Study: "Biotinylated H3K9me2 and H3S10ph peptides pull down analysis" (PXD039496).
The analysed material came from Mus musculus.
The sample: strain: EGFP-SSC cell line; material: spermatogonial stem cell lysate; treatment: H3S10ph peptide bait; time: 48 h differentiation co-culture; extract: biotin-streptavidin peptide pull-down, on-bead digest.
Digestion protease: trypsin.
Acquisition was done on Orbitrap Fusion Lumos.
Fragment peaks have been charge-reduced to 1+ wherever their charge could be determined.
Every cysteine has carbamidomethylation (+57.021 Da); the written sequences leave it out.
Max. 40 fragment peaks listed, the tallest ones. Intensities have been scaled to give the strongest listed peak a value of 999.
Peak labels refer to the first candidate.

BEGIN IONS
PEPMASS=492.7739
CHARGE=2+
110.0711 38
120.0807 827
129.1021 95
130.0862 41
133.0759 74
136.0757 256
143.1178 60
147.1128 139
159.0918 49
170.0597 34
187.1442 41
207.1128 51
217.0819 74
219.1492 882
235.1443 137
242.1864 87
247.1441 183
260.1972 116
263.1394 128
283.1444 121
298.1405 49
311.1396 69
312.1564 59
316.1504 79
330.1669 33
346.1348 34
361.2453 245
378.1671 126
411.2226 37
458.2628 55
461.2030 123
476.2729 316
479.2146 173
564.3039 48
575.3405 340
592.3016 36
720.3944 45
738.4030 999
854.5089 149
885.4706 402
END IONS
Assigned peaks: 147.1128 = y1 +K, 260.1972 = y2 +L, 361.2453 = y3 +T, 476.2729 = y4 +D, 575.3405 = y5 +V, 738.4030 = y6 +Y, 885.4706 = y7 +F, 247.1441 = b2 +VF, 129.1021 = y1-H2O, 130.0862 = y1-NH3, 242.1864 = y2-H2O, 458.2628 = y4-H2O, 720.3944 = y6-H2O, 219.1492 = a2, 217.0819 = int. DT, 235.1443 = int. YV-CO, 263.1394 = int. YV, 283.1444 = int. FY-CO, 298.1405 = int. VDT-H2O, 311.1396 = int. FY, 312.1564 = int. DTL-H2O, 316.1504 = int. VDT, 330.1669 = int. DTL, 378.1671 = int. YVD, 479.2146 = int. YVDT, 120.0807 = imm(F), 136.0757 = imm(Y)
Best candidate: VFYVDTLK 99%
Molecular formula: C48H73N9O13
Calculated monoisotopic mass: 983.5328 Da
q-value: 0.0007
Source protein: WD repeat-containing protein 3 (Wdr3, Q8BHB4)
Location: 574-581
Taxon: Mus musculus
Measured neutral mass: 983.533 Da
Residues whose order the peaks leave open: none